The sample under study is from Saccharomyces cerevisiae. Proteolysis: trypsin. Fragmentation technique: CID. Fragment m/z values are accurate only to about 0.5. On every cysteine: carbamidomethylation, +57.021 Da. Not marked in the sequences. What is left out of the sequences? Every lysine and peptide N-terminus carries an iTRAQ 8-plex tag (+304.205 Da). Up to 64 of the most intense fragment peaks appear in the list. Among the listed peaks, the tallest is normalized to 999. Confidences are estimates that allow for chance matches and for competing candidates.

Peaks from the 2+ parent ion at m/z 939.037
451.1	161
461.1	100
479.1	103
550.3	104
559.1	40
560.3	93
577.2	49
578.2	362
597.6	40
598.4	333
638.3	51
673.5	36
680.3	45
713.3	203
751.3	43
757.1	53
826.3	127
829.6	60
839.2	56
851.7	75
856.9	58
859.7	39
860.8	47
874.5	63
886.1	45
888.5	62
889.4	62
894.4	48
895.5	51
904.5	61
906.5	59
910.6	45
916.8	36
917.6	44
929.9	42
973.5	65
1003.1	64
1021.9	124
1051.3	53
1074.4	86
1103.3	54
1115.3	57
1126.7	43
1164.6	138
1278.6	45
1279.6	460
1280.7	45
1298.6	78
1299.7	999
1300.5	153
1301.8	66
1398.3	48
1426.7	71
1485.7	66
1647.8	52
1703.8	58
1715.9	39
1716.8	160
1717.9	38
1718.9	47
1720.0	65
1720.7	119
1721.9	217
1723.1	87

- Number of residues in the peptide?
  Number of residues: 11.

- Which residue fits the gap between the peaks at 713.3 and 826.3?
  The interval measures 113.0 and matches leucine or isoleucine (L/I), residue mass 113.1.

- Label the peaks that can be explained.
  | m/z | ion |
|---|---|
| 598.4 | y2 |
| 713.3 | y3 |
| 826.3 | y4 |
| 973.5 | y5 |
| 1074.4 | y6 |
| 1299.7 | y8 |
| 1485.7 | y10 |
| 479.1 | b2 |
| 578.2 | b3 |
| 904.5 | b6 |
| 1051.3 | b7 |
| 1164.6 | b8 |
| 1279.6 | b9 |
| 1426.7 | b10 |
| 461.1 | b2-18 |
| 560.3 | b3-18 |
| 550.3 | a3 |
| 451.1 | y1 or a2 |
| 1280.7 | b9 M+1 |
| 1300.5 | y8 M+1 |

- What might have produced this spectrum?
  SSVPQTFIDFK
Match probability: 0.99

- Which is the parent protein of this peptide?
  Hsp90 co-chaperone Cdc37 (CDC37, P06101), residues 218 to 228.

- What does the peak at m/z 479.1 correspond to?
  m/z 479.1 represents b2, namely the first 2 residues (SS), charge 1+.

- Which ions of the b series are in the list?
  b2, b3, b6, b7, b8, b9 and b10.

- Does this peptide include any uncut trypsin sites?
  Zero missed sites.